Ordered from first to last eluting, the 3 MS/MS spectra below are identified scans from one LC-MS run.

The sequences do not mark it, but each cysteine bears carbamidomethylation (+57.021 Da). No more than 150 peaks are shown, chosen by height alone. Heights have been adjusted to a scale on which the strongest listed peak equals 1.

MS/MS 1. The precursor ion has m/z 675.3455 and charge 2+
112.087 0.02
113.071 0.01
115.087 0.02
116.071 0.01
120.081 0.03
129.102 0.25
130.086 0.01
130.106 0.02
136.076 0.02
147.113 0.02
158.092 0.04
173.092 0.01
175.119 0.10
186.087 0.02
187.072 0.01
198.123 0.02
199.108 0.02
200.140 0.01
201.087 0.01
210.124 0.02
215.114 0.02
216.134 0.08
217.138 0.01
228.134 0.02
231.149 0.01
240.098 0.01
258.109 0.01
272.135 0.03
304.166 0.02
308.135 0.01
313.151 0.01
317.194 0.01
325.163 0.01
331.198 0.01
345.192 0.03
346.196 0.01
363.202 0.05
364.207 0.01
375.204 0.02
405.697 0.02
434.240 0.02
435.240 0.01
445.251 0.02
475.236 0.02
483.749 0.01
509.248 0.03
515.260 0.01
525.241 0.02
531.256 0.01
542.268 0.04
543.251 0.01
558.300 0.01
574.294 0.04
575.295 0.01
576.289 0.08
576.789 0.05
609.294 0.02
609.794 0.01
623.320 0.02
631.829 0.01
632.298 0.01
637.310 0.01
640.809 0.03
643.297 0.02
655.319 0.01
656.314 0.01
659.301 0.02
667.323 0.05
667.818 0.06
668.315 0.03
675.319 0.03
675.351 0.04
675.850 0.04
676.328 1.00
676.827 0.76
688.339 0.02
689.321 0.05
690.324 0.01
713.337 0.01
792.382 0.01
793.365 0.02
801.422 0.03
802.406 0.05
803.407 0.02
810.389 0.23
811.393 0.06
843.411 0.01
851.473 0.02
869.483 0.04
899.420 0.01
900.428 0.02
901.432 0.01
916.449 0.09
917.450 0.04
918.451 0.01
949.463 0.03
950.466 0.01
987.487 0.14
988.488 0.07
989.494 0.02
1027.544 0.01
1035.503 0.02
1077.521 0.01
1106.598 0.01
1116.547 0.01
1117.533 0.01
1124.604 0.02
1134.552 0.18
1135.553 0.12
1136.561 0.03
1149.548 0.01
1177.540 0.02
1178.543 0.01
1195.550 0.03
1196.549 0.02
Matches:
* SKFANLN[Deamidated]EQAAR: 98%
Elemental formula: C57H92N18O20
Source protein: Alpha-internexin (INA, Q16352)
Protein positions: 289-300
Neutral mass: 1348.676 Da
Identified fragments:
imm R-NH3 112.09
imm F 120.08
y1-NH3 158.09
y1 175.12
b2-H2O 198.12
b2-NH3 199.11
b2 216.13
b2 iso1 217.14
y3 317.19
b3-H2O 345.19
b3-H2O iso1 346.20
b3 363.20
b3 iso1 364.21
b4 434.24
b4 iso1 435.24
y4 445.25
b5-NH3 531.26
y5 574.29
y5 iso1 575.30
y11-NH3++ 623.32
y11++ 631.83
y6 689.32
y6 iso1 690.32
y7 802.41
y7 iso1 803.41
y8-NH3 899.42
y8 916.45
y8 iso1 917.45
y8 iso2 918.45
y9 987.49
y9 iso1 988.49
y9 iso2 989.49
y10-H2O 1116.55
y10-NH3 1117.53
y10 1134.55
y10 iso1 1135.55
y10 iso2 1136.56

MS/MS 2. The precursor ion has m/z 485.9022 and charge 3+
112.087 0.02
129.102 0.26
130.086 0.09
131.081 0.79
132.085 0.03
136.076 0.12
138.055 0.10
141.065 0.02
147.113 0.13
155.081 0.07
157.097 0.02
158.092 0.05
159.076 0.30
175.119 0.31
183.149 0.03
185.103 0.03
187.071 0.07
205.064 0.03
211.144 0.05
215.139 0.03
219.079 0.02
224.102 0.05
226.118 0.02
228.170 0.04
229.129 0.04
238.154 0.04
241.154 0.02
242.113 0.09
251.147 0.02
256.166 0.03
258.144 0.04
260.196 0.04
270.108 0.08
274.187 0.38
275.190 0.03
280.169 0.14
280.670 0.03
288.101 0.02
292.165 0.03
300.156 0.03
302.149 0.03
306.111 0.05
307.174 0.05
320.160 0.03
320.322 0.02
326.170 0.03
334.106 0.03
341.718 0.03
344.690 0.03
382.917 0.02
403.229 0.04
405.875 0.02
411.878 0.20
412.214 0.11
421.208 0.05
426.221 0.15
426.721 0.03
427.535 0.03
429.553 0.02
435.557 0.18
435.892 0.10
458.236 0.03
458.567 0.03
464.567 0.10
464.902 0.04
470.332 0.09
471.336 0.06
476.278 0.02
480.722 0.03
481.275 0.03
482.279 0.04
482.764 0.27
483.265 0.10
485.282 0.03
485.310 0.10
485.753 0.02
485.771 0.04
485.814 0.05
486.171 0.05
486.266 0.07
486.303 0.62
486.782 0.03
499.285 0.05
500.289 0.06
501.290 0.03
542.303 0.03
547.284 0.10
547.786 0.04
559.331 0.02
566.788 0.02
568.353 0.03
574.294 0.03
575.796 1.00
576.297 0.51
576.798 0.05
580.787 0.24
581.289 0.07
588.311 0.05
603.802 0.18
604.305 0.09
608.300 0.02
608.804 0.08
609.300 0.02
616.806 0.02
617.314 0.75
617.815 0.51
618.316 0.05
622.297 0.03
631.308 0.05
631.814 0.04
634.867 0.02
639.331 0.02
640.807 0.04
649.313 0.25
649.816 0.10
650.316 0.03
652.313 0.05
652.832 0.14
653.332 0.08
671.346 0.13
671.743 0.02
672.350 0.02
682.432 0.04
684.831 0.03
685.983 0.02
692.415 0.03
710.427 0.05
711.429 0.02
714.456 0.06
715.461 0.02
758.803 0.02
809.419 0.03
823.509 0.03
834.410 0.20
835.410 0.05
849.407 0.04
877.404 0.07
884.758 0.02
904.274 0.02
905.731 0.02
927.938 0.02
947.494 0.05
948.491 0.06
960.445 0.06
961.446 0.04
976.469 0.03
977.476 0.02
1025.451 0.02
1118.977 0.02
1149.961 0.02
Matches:
* SAM[Oxidation]GELYEREVR: 99%
Elemental formula: C60H98N18O22S
Source protein: Neurofilament heavy polypeptide (NEFH, P12036)
Protein positions: 140-151
Neutral mass: 1454.685 Da
Identified fragments:
imm R-NH3 112.09
a2 131.08
a2 iso1 132.09
imm Y 136.08
b2-H2O 141.07
y1-NH3 158.09
b2 159.08
y1 175.12
int GE 187.07
int M[Oxidation]G 205.06
int AM[Oxidation] 219.08
b3-CH4SO 242.11
y2 274.19
y2 iso1 275.19
y4++ 280.17
y4++ iso1 280.67
b3-H2O 288.10
int GEL 300.16
b3 306.11
int M[Oxidation]GE 334.11
y5++ 344.69
y3 403.23
y6++ 426.22
y6++ iso1 426.72
precursor-CH4SO+++ 464.57
precursor-CH4SO+++ iso1 464.90
y7++ 482.76
y7++ iso1 483.27
y4-NH3 542.30
y8++ 547.28
y8++ iso1 547.79
y4 559.33
y9-H2O++ 566.79
y9++ 575.80
y9++ iso1 576.30
y9++ iso2 576.80
y10-CH4SO++ 617.31
y10-CH4SO++ iso1 617.82
y10-CH4SO++ iso2 618.32
y10++ 649.31
y10++ iso1 649.82
y10++ iso2 650.32
y11-CH4SO++ 652.83
y11-CH4SO++ iso1 653.33
y5-NH3 671.35
y5-NH3 iso1 672.35
y11++ 684.83
y6-NH3 834.41
y6-NH3 iso1 835.41
y7-NH3 947.49
y7-NH3 iso1 948.49

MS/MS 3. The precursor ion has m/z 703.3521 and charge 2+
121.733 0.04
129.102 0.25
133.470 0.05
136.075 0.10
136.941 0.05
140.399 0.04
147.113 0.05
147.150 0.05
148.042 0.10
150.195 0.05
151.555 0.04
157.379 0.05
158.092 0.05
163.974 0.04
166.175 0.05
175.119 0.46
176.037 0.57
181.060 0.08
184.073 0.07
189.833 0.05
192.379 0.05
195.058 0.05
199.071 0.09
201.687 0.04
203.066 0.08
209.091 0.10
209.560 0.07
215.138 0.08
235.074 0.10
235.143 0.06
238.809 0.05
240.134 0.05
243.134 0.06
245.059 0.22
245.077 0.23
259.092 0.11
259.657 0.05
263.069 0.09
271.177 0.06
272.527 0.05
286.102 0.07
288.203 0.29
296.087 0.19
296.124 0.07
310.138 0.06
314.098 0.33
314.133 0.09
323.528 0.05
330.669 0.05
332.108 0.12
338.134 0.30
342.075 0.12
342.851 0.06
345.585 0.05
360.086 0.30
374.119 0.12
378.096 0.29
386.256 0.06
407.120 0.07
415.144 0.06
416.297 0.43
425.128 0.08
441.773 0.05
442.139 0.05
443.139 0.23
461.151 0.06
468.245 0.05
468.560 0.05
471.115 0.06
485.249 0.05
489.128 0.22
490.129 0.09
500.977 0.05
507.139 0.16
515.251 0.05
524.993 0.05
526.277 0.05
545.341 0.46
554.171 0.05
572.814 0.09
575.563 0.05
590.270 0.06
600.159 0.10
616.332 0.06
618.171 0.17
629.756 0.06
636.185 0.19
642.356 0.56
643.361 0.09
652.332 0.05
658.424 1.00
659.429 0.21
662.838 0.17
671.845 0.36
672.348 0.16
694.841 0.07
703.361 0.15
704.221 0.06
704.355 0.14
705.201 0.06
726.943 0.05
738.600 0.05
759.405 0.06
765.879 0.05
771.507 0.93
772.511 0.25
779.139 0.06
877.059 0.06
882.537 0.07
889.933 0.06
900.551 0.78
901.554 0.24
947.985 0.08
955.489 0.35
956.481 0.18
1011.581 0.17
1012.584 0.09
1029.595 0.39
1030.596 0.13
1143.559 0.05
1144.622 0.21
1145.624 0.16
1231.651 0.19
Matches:
* [Carbamyl]-MSDEEILEKLR: 99%
Elemental formula: C58H100N16O22S
Source protein: Serine/threonine-protein kinase PAK 1 (PAK1, Q13153)
Protein positions: 248-258
Neutral mass: 1404.690 Da
Identified fragments:
y1-NH3 158.09
y1 175.12
y2-NH3 271.18
y2 288.20
int SDE-H2O 314.10
int SDE 332.11
int DEE 374.12
y6++ 386.26
y3 416.30
y7-H2O++ 441.77
int SDEE 461.15
y4 545.34
y9++ 572.81
y10++ 616.33
y5 658.42
y5 iso1 659.43
precursor-NH3++ 694.84
y6 771.51
y6 iso1 772.51
y7-H2O 882.54
y7 900.55
y7 iso1 901.55
y8-H2O 1011.58
y8-H2O iso1 1012.58
y8 1029.60
y8 iso1 1030.60
y9 1144.62
y9 iso1 1145.62
y10 1231.65

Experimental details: The sample analysed here came from Homo sapiens. Recorded for this sample: clinical group: histologically normal; time: adult; material: frontal cortex; extract: basic reversed-phase peptide fractionation; method: basic reversed-phase fractionation, LTQ Orbitrap Elite; fraction: 11. Protein digestion was performed with trypsin. Fragmentation | HCD.